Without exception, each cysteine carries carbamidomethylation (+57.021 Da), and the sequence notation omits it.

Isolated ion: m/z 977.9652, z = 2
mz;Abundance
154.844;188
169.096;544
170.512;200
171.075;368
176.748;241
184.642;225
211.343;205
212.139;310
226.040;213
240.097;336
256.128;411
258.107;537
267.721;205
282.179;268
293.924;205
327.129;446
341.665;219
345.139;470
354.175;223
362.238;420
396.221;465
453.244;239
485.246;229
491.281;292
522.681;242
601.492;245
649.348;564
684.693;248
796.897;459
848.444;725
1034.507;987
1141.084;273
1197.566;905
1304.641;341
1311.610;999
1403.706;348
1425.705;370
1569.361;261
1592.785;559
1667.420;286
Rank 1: SSTSPALNYGEAQSAESKK [good]
Modifications: none
Chemical formula: C81H131N23O33
Precursor error: -6.2 ppm
From protein: Four helix bundle protein (Fjoh_0717, A5FM25)
Residues: 40-58
Measured neutral mass: 1953.916 Da
Identified fragments:
- 362.238: y3
- 491.281: y4
- 649.348: y6
- 848.444: y8
- 1034.507: y10
- 1197.566: y11
- 1311.610: y12
- 1592.785: y15
- 796.897: y15²⁺
- 258.107: b3-H2O
- 345.139: b4-H2O
- 169.096: int. PA
- 256.128: int. SPA
- 282.179: int. PAL
- 396.221: int. PALN

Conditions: Sampled organism(s): Flavobacterium johnsoniae UW101. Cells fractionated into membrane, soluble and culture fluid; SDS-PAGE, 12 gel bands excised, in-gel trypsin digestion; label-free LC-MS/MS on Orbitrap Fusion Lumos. Sample conditions: strain: UW101; material: soluble fraction; extract: SDS-PAGE gel bands, trypsin digest. Digested with trypsin. Acquired on Orbitrap Fusion Lumos.